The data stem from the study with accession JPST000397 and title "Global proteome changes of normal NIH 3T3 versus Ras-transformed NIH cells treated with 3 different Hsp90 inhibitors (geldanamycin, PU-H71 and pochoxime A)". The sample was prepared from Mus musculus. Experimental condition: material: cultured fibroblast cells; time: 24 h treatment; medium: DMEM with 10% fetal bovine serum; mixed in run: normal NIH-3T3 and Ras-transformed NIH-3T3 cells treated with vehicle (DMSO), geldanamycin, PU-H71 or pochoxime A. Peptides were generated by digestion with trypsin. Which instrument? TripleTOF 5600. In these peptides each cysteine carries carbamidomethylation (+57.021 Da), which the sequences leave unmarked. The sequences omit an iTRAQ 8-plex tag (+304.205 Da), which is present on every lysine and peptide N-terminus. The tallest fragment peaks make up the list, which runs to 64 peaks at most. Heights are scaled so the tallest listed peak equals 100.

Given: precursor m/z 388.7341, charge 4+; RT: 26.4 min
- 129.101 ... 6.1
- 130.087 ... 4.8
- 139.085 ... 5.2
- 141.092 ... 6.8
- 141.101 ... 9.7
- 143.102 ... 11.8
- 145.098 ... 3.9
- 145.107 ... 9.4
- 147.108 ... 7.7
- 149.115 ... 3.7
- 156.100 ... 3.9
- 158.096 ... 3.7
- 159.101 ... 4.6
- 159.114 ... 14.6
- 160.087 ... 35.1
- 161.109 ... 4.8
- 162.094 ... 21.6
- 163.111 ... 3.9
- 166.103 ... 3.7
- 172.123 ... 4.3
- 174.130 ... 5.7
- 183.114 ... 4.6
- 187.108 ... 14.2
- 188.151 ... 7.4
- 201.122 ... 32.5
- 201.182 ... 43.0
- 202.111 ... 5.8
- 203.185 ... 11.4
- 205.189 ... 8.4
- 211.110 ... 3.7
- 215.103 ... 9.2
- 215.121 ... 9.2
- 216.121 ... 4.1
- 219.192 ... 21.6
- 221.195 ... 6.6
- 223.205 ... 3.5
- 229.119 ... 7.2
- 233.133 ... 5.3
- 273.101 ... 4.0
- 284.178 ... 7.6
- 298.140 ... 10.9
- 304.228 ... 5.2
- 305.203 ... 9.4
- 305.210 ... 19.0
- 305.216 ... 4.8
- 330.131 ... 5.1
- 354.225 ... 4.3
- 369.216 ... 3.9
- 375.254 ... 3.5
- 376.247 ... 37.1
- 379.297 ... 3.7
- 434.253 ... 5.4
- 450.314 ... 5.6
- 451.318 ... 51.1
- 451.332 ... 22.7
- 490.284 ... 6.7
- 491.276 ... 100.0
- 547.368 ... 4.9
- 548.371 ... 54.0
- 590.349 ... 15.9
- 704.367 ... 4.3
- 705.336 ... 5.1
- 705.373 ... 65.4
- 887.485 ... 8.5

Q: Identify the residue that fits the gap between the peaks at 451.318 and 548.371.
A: The observed gap, 97.053, agrees with the residue mass of proline (P), 97.053.

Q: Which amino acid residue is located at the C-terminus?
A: It is lysine (K).

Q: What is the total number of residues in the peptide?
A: Residues: 9.

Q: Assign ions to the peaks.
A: 451.318: y1 +K | 548.371: y2 +P | 376.247: b1 +A | 491.276: b2 +D | 590.349: b3 +V | 705.373: b4 +D | 887.485: b6-H2O | 330.131: DVD internal | 305.210: tag ion

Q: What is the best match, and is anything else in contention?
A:
#1 ADVDISVPK (99%)

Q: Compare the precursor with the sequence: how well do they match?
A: Referenced to the computed m/z of 388.7355, the error is -3.6 ppm.